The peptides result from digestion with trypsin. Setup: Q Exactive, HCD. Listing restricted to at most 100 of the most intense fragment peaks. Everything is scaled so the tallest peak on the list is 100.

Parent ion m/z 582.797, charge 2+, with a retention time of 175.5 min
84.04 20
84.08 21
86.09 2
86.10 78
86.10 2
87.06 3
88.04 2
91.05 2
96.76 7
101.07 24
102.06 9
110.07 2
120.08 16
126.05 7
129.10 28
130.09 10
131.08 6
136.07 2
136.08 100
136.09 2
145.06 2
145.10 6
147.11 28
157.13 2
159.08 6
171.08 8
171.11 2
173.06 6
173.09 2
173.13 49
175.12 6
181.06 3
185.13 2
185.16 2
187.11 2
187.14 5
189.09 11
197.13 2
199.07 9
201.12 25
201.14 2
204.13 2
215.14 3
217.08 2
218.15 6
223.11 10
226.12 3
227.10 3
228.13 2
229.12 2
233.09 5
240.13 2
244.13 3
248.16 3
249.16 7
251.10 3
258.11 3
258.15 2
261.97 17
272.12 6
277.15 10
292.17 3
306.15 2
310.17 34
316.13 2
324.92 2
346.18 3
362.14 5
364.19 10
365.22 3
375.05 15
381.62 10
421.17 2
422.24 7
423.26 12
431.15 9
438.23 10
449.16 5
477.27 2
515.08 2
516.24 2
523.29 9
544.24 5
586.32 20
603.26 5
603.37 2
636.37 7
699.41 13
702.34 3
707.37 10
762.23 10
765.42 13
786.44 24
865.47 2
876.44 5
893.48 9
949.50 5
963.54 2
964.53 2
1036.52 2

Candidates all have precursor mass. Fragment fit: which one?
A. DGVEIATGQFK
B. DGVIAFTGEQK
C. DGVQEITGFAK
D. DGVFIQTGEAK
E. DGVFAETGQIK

Choice C, DGVQEITGFAK.

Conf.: 99%
Fragment matches:
86.10  L/I immonium
310.17  y6-NH3^2+
147.11  y1
129.10  y1-H2O
201.12  y2-NH3
101.07  Q immonium
84.08  K-NH3 immonium
84.04  E-H2O immonium
120.08  F immonium
765.42  y7
438.23  y8-H2O^2+
130.09  y1-NH3
893.48  y8
102.06  E immonium
523.29  y5
636.37  y6
422.24  y4
272.12  b3
218.15  y2
173.06  b2
876.44  y8-NH3
365.22  y3
244.13  a3
88.04  a1
306.15  int. TGF
145.06  a2
Another precursor seems to contribute: ESYSIYIYK, charge 2, m/z 583.29; its peaks: b2 217.08, y3 423.26, y4 586.32, y5 699.41, y6 786.44, y7 949.50